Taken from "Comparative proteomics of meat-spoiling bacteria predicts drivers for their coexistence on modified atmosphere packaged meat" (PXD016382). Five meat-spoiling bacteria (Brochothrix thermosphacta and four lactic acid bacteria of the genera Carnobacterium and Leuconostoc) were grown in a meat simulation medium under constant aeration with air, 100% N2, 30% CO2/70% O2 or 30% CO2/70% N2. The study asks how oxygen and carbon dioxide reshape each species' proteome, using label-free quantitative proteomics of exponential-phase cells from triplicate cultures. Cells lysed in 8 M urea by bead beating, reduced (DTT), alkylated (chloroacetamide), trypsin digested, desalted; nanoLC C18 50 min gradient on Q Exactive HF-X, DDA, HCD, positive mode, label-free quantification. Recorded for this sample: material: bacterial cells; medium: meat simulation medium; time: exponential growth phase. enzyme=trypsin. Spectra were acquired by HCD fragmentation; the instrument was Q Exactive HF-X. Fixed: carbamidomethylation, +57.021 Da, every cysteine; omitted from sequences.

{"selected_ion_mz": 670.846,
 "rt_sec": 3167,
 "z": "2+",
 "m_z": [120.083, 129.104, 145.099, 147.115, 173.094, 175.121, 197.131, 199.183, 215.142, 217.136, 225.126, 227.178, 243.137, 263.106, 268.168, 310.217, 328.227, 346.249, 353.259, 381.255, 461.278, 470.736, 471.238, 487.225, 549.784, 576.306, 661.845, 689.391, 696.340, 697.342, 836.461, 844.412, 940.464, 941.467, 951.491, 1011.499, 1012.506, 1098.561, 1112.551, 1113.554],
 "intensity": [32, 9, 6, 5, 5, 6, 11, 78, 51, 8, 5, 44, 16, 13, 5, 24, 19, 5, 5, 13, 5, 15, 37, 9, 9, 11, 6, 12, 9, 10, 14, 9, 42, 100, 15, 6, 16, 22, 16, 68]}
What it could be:
1. EIFDFIDDAKK | probable, 90%
Explained intensity: 29%
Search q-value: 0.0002
Organism: Carnobacterium maltaromaticum
Marked peaks:
215.142 a2
120.083 imm F
1098.561 y9
243.137 b2
951.491 y8
836.461 y7
689.391 y6
576.306 y5
129.104 y1-H2O
549.784 y9++
487.225 b4-H2O
661.845 p-H2O++
225.126 b2-H2O
147.115 y1
461.278 y4
346.249 y3
Looks chimeric with: IITAPFSSEAFR/2 at m/z 669.87, with y1 175.121, b2 227.178, b3 328.227, y6 696.340, y8 940.464, y9 1011.499, y10 1112.551